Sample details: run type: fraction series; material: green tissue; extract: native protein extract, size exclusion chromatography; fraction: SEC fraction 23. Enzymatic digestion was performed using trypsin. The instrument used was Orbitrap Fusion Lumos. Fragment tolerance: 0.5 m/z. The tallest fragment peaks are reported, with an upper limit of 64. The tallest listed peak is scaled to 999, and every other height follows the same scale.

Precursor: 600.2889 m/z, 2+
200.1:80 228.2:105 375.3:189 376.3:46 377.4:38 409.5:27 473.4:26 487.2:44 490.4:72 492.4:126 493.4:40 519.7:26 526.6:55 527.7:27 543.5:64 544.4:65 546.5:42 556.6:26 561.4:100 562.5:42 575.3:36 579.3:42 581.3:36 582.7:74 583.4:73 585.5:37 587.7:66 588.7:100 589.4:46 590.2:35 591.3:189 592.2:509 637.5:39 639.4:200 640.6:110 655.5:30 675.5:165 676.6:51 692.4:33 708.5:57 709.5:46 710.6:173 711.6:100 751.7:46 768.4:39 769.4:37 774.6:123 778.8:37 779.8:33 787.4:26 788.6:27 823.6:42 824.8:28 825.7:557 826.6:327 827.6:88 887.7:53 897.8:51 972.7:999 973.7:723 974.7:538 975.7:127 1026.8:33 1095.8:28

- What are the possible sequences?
  1. NLFDAFDTTR [99%]

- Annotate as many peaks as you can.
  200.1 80 a2
228.2 105 b2
375.3 189 b3
376.3 46 b3 isotope
377.4 38 ?
409.5 27 ?
473.4 26 b4-NH3
487.2 44 ?
490.4 72 b4
492.4 126 y4
493.4 40 y4 isotope
519.7 26 ?
526.6 55 ?
527.7 27 ?
543.5 64 ?
544.4 65 b5-NH3
546.5 42 ?
556.6 26 ?
561.4 100 b5
562.5 42 b5 isotope
575.3 36 ?
579.3 42 ?
581.3 36 ?
582.7 74 ?
583.4 73 ?
585.5 37 ?
587.7 66 ?
588.7 100 ?
589.4 46 ?
590.2 35 ?
591.3 189 prec-H2O 2+
592.2 509 ?
637.5 39 ?
639.4 200 y5
640.6 110 y5 isotope
655.5 30 ?
675.5 165 ?
676.6 51 ?
692.4 33 y6-H2O
708.5 57 b6
709.5 46 ?
710.6 173 y6
711.6 100 y6 isotope
751.7 46 ?
768.4 39 ?
769.4 37 ?
774.6 123 ?
778.8 37 ?
779.8 33 ?
787.4 26 ?
788.6 27 ?
823.6 42 b7
824.8 28 b7 isotope
825.7 557 y7
826.6 327 y7 isotope
827.6 88 ?
887.7 53 ?
897.8 51 ?
972.7 999 y8
973.7 723 y8 isotope
974.7 538 ?
975.7 127 ?
1026.8 33 ?
1095.8 28 ?

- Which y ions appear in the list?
  y4, y5, y6, y7 and y8.

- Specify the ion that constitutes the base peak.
  That peak, m/z 972.7, is y8: the last 8 residues (FDAFDTTR), charge 1+.